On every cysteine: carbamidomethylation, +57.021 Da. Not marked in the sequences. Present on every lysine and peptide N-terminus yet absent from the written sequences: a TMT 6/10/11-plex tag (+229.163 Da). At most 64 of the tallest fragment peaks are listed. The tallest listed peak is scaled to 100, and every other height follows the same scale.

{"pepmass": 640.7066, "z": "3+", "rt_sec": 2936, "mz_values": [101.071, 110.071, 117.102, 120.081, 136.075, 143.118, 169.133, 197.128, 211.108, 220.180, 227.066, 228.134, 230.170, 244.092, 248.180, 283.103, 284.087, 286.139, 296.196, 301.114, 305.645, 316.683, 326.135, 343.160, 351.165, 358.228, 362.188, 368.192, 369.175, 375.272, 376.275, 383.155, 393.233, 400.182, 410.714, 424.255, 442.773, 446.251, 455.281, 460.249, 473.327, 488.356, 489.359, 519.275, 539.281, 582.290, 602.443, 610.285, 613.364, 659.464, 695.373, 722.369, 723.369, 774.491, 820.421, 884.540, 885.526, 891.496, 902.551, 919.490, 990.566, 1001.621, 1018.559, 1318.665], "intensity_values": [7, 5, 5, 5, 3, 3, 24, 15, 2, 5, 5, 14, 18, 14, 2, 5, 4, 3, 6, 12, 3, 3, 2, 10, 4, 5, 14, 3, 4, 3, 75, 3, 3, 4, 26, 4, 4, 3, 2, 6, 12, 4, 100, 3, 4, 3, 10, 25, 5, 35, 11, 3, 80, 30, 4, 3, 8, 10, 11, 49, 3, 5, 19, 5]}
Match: YGCLPVVQDGILK
Match confidence: 0.99
Runners-up: nothing close
Mods: only the fixed ones
Monoisotopic mass: 1919.0956 Da
Error: +1.2 ppm
Matched intensity: 81%
Backbone bonds with an ion: 11 of 12
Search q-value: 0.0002
Protein: CBS domain-containing protein (DQK91_06925, A0A6P1ZLU2)
Measured neutral mass: 1919.098 Da
Order not fixed by the main ion series: G2-C3
Identified fragments: 376.28 y1+ | 489.36 y2+ | 602.44 y3+ | 659.46 y4+ | 774.49 y5+ | 902.55 y6+ | 1001.62 y7+ | 393.23 b1+ | 610.29 b3+ | 723.37 b4+ | 820.42 b5+ | 919.49 b6+ | 1018.56 b7+ | 1318.67 b10+ | 884.54 y6-H2O+ | 885.53 y6-NH3+ | 442.77 y6-H2O++ | 582.29 a3+ | 695.37 a4+ | 891.50 a6+ | 990.57 a7+ | 169.13 PV-CO internal | 197.13 PV internal | 228.13 VQ internal | 244.09 QD internal | 286.14 DGI internal | 296.20 PVV internal | 301.11 QDG internal | 343.16 VQD internal | 400.18 VQDG internal | 424.26 PVVQ internal | 539.28 PVVQD internal | 101.07 Q immonium | 136.08 Y immonium | 230.17 whole tag

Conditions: The sample was obtained from Oceanidesulfovibrio marinus. Recorded for this sample: run type: fraction series; strain: CS1; material: cells. The protease here was trypsin. Instrument: Q Exactive Plus (fragmentation by HCD).